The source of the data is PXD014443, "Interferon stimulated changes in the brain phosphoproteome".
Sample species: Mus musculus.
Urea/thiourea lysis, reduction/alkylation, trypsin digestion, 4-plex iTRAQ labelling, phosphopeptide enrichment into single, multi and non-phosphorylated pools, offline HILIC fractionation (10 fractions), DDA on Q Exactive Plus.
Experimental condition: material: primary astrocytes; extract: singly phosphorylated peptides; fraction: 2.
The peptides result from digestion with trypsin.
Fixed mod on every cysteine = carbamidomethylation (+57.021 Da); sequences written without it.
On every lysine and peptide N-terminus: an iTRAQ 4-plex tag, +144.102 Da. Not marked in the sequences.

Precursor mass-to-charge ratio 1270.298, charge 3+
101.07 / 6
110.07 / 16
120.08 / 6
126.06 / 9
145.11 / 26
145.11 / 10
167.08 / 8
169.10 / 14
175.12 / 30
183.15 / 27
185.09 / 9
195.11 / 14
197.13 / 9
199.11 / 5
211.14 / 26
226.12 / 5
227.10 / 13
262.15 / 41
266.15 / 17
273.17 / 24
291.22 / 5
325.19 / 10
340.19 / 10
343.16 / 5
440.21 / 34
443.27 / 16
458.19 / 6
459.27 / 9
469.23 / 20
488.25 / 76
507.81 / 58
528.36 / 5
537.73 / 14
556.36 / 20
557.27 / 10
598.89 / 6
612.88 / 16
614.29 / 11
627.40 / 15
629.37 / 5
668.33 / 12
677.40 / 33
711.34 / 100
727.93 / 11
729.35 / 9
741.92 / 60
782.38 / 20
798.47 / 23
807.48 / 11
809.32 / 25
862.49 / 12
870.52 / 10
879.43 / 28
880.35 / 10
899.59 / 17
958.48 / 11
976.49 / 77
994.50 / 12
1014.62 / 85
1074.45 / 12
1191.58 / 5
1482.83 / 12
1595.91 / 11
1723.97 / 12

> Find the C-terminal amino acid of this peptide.
Arginine [R].

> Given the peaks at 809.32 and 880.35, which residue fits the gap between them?
The distance between the peaks is 71.03, which fits the residue mass of alanine (A), 71.04.

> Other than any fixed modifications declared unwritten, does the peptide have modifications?
Yes. On the peptide: phosphorylation on S28.

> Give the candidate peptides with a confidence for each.
QLGLAKDPLEEIQPLNDLDESQPPAPGS[Phospho]PESR (firm)

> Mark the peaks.
175.12 is y1 | 262.15 is y2 | 488.25 is y4 | 809.32 is y7 | 880.35 is y8 | 1074.45 is y10 | 537.73 is y10^2 | 273.17 is b1 | 443.27 is b3 | 556.36 is b4 | 627.40 is b5 | 899.59 is b6 | 1014.62 is b7 | 507.81 is b7^2 | 612.88 is b9^2 | 677.40 is b10^2 | 1482.83 is b11 | 741.92 is b11^2 | 798.47 is b12^2 | 1723.97 is b13 | 862.49 is b13^2 | 557.27 is y5-98 | 614.29 is y6-98 | 711.34 is y7-98 | 782.38 is y8-98 | 879.43 is y9-98 | 976.49 is y10-98 | 1191.58 is y12-98 | 528.36 is a4 | 169.10 is internal-PA | 183.15 is internal-PL-28 | 195.11 is internal-PP | 199.11 is internal-PE-28 | 211.14 is internal-PL | 226.12 is internal-QP | 227.10 is internal-PE | 266.15 is internal-PPA | 325.19 is internal-PLN | 340.19 is internal-PLE | 343.16 is internal-LND | 440.21 is internal-PLND | 458.19 is internal-NDLD | 459.27 is internal-AKD | 469.23 is internal-PLEE | 668.33 is internal-PLNDLD | 101.07 is imm(Q) | 145.11 is tag ion

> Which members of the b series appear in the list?
b1, b3, b4, b5, b6, b7, b9, b10, b11, b12 and b13.

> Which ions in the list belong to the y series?
y1, y2, y4, y7, y8 and y10.

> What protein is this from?
Microtubule-associated serine/threonine-protein kinase 3 (Mast3, Q3U214), residues 343 to 374.